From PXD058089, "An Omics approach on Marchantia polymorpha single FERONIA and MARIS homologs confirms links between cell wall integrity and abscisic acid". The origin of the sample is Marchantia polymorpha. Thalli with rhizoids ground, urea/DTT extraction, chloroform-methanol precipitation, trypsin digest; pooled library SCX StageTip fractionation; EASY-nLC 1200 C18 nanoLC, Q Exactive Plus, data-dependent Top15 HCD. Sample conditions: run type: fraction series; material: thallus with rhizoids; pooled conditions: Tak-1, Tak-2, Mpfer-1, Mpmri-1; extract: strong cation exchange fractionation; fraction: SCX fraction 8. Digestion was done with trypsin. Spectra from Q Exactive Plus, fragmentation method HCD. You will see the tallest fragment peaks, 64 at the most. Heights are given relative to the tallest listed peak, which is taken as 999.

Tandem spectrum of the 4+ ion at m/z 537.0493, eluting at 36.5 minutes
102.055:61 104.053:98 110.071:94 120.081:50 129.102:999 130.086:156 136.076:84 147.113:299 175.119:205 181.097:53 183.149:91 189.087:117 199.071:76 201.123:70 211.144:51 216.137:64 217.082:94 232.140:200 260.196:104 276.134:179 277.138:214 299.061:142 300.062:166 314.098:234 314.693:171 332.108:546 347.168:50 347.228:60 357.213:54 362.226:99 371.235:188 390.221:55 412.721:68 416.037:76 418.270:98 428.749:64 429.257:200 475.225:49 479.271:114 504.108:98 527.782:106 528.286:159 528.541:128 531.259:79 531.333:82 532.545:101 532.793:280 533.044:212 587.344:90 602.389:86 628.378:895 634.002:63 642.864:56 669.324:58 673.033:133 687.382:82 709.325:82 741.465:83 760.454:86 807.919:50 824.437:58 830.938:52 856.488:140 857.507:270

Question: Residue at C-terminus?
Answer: Lysine, K.

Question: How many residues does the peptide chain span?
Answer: Residue count: 20.

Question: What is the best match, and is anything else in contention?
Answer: KVEKEETQTSKPSAALASLK
Assignment confidence: high

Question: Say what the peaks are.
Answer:
mz,ion
129.102,y1-H2O
147.113,y1
532.793,prec-NH3 4+
857.507,y9
533.044,prec-NH3 4+ 13C
429.257,y9 2+
130.086,y1-NH3
673.033,y19 3+
260.196,y2
532.545,prec-H2O 4+
418.270,y4
587.344,y12 2+
602.389,y6
760.454,y8
201.123,y4-NH3 2+
102.055,immonium E
347.228,y3
642.864,y13-NH3 2+
357.213,b3
830.938,y16 2+
211.144,b2-NH3
807.919,b15 2+
Looks chimeric with: DTDLPLKDR/2 at m/z 536.79, with y1 175.119, b2 217.082, b3 332.108, y5 628.378, y6 741.465, y7 856.488